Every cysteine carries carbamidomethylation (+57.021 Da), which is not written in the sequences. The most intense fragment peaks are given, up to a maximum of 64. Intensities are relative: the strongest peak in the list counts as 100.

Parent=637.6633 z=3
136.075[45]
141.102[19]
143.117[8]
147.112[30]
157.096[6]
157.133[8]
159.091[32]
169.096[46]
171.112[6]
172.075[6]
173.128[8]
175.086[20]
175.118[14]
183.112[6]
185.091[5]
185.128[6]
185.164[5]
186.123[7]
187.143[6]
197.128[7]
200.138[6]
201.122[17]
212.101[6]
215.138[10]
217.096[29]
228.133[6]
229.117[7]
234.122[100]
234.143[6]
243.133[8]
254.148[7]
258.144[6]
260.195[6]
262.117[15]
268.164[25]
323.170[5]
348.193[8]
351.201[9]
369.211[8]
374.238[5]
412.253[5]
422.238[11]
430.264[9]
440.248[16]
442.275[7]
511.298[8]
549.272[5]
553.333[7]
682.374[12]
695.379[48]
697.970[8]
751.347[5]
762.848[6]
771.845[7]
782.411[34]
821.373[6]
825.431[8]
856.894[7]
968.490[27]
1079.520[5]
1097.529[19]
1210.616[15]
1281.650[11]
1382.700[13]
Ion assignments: 147.112 = y1 | 260.195 = y2 | 374.238 = y3 | 511.298 = y4 | 695.379 = y6 | 348.193 = y6^2 | 782.411 = y7 | 968.490 = y8 | 1097.529 = y9 | 549.272 = y9^2 | 1210.616 = y10 | 1281.650 = y11 | 1382.700 = y12 | 825.431 = y15^2 | 262.117 = b2 | 1079.520 = y9-H2O | 234.122 = a2 | 141.102 = PA-CO internal | 143.117 = AV-CO internal | 157.096 = SP-CO internal | 157.133 = AL-CO internal | 169.096 = PA internal | 171.112 = AV internal | 173.128 = VT-CO internal | 183.112 = VT-H2O internal | 185.091 = SP internal | 185.128 = AL internal | 200.138 = NL-CO internal | 201.122 = VT internal | 215.138 = LE-CO internal | 228.133 = NL internal | 243.133 = LE internal | 268.164 = PAV internal | 369.211 = PAVT internal | 440.248 = PAVTA internal | 553.333 = PAVTAL internal | 159.091 = immonium W
Candidate: NFPAVTALEWSPSHNLK 0.99
Mods: none | Mass error: -0.3 ppm | Explained intensity: 69% | Source protein: WD repeat-containing protein 11 (WDR11, A0A671XGM0) | Organism: Sparus aurata | Observed mass: 1909.968 Da

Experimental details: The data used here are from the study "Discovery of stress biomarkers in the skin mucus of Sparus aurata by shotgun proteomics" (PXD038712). This sample is of Sparus aurata origin. The sample: material: skin mucus; treatment: hypoxia. The digesting enzyme was trypsin. Acquisition instrument: Q Exactive.